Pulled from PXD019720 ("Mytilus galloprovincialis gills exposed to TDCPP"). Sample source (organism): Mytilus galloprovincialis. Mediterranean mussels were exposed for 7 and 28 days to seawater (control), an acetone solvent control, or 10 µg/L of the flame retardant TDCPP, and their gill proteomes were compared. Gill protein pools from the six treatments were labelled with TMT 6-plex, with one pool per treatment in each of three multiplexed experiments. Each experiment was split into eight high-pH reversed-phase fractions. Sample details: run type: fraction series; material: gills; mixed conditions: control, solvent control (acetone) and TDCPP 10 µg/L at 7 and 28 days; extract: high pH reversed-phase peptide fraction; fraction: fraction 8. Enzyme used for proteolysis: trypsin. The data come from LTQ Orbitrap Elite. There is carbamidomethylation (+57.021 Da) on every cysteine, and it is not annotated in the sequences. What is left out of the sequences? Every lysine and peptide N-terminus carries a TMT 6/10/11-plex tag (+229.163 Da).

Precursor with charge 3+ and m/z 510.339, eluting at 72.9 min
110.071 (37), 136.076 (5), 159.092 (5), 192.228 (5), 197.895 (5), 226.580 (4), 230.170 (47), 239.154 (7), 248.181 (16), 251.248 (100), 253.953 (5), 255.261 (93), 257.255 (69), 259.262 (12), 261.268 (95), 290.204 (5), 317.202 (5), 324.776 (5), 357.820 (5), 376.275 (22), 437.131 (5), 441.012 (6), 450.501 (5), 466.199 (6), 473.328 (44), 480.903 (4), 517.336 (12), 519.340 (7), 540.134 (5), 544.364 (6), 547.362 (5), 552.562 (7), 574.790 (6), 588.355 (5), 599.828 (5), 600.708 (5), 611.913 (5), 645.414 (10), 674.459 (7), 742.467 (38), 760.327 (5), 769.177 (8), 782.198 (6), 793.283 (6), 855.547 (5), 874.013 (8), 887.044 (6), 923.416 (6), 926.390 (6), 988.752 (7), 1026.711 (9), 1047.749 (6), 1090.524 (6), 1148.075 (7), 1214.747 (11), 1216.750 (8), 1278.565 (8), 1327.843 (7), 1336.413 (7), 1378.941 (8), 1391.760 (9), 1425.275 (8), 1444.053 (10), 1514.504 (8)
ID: SKLPTAPK
How sure: 0.99
Alternative assignments: -
Chemical formula: C62[13C]12H128N13[15N]3O17
Monoisotopic mass: 1527.9957 Da
Bonds covered: 7 of 7
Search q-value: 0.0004
Protein: Translation initiation factor 4B (MGAL_10B052296, A0A8B6EXI2)
Protein positions: 129-136
Protein's organism: Mytilus galloprovincialis
Order not shown by the fragments: none
Labelled peaks: intact tag (230.170) | b1 (317.202) | y1 (376.275) | y2 (473.328) | y3 (544.364) | y4 (645.414) | b2 (674.459) | y5 (742.467) | y6 (855.547)